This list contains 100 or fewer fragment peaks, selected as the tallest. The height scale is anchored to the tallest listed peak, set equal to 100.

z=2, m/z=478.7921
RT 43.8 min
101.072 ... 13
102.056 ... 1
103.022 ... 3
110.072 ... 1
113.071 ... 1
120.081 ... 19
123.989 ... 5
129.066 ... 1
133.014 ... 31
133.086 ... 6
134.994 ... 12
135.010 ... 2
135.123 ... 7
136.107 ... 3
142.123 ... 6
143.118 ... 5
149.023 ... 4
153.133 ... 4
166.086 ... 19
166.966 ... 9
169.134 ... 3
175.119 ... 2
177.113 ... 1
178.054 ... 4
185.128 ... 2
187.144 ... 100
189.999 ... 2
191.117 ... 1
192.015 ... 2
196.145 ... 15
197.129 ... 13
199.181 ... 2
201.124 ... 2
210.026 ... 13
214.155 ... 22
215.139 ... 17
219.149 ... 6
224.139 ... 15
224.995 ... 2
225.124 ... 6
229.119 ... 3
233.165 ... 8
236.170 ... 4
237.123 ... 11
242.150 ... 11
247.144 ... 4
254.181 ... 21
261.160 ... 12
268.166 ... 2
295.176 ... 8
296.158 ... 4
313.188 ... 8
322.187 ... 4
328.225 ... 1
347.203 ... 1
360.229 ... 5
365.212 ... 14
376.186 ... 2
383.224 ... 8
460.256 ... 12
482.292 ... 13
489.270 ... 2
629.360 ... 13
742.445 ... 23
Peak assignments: 153.13 [y1] | 254.18 [y2] | 383.22 [y3] | 482.29 [y4] | 629.36 [y5] | 742.45 [y6] | 215.14 [b2] | 328.23 [b3] | 135.12 [y1-H2O] | 136.11 [y1-NH3] | 236.17 [y2-H2O] | 365.21 [y3-H2O] | 197.13 [b2-H2O] | 187.14 [a2] | 201.12 [VE-CO internal] | 219.15 [FV-CO internal] | 229.12 [VE internal] | 233.17 [IF-CO internal] | 247.14 [FV internal] | 261.16 [IF internal] | 360.23 [IFV internal] | 376.19 [FVE internal] | 489.27 [IFVE internal] | 102.06 [immonium E] | 120.08 [immonium F]
Putative peptide: TIIFVETK(+6) [very high]
PTMs: a heavy SILAC label on K8; Theoretical neutral mass: 955.5686 Da; Precursor mass error: +1.1 ppm; Bonds covered: 6 of 7; Protein: Probable ATP-dependent RNA helicase DDX17 (Ddx17, Q501J6); Position in protein: 342-349; Species: Mus musculus; Observed mass: 955.570 Da; Residues the ladder does not order: T1-I2

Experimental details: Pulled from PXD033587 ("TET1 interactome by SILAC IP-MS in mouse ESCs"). The sample material stems from Mus musculus. The study asks whether TET1 has catalytic activity-independent functions at bivalent genes in mouse embryonic stem cells by mapping its protein interactome. FLAG-tagged TET1 immunoprecipitates were compared with empty-vector immunoprecipitates by SILAC, in two label-swapped biological replicates. Sample conditions: material: embryonic stem cells; silac mix: Tet1 FLAG IP (light) vs empty vector IP (heavy). Cleaved with trypsin. Acquisition details: instrument LTQ Orbitrap Velos, fragmentation HCD.